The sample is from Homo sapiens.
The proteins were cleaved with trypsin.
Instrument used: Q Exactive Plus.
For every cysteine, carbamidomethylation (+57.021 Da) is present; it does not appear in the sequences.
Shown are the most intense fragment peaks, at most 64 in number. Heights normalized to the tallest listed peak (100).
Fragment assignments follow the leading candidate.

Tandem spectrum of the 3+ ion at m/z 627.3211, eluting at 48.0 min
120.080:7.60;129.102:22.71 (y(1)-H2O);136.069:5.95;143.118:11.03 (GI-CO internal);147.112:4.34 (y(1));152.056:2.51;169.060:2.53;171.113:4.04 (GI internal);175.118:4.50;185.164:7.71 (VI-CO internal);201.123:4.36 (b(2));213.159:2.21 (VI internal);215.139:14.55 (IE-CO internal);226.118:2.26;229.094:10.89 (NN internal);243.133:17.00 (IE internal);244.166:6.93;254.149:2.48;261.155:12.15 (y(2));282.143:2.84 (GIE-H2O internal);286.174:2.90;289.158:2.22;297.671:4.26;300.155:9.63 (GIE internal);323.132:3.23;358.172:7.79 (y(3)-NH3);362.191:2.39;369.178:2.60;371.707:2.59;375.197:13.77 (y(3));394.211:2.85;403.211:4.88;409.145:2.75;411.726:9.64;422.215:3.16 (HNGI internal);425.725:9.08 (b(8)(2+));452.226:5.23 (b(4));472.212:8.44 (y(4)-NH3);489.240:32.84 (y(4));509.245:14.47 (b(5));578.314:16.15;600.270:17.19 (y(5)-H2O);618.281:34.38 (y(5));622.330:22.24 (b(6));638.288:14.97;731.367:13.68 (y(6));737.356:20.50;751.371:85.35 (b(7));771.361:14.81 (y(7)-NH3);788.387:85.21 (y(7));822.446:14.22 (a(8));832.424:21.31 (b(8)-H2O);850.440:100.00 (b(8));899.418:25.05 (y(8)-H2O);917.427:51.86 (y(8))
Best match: LSHNGIEVIEGLENNNK
Confidence: near certain, 99%
Next best: nothing close
Molecular formula: C79H130N24O29
Monoisotopic mass: 1878.9436 Da
Intensity explained: 85%
Bonds covered: 14 of 16
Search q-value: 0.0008
Organism: Homo sapiens
Precursor neutral mass: 1878.941 Da
Residues the ladder does not order: L1-S2, H3-N4